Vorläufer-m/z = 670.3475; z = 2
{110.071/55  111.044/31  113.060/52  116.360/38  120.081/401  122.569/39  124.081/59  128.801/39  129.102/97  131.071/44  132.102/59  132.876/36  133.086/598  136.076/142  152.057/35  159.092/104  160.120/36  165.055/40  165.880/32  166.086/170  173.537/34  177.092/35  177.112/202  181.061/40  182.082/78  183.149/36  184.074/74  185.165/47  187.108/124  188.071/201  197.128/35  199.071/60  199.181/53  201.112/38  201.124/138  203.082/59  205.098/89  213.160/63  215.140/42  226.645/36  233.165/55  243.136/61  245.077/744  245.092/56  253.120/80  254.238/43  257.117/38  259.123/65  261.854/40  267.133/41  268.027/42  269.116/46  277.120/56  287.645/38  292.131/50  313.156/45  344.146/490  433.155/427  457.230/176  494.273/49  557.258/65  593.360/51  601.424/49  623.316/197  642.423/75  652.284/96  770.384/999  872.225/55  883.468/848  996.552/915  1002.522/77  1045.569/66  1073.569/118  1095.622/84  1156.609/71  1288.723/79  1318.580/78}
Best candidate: DEVLLFERATF
Reliability: 0.99
PTMs: none
Chemical formula: C62H94N14O19
Calculated monoisotopic mass: 1338.6820 Da
Explained intensity: 55%
Bond coverage: 9 of 10
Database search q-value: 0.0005
Measured neutral mass: 1338.680 Da
Fragment assignments: 770.384 y6; 996.552 y8; 883.468 y7; 245.077 b2; 344.146 b3; 120.081 F immonium; 623.316 y5; 457.230 b4; 166.086 y1; 1073.569 b9; 1095.622 y9; 1002.522 b8; 1156.609 b10-H2O; 1045.569 a9; 213.160 int VL; 277.120 int FE; 494.273 y4; 185.165 int VL-CO; 267.133 y2

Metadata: Organism: Homo sapiens. HLA class I immunopeptidomics of primary colorectal tumours was combined with matched RNA-seq. The aim was to find tumour-associated and aberrantly expressed tumour-specific antigens, and to test whether microsatellite-stable tumours are antigen poor compared with microsatellite-unstable ones. Each tumour gave one immunoprecipitation, injected twice. The peptides were analyzed without enzymatic digestion. MS instrument: Orbitrap Ascend.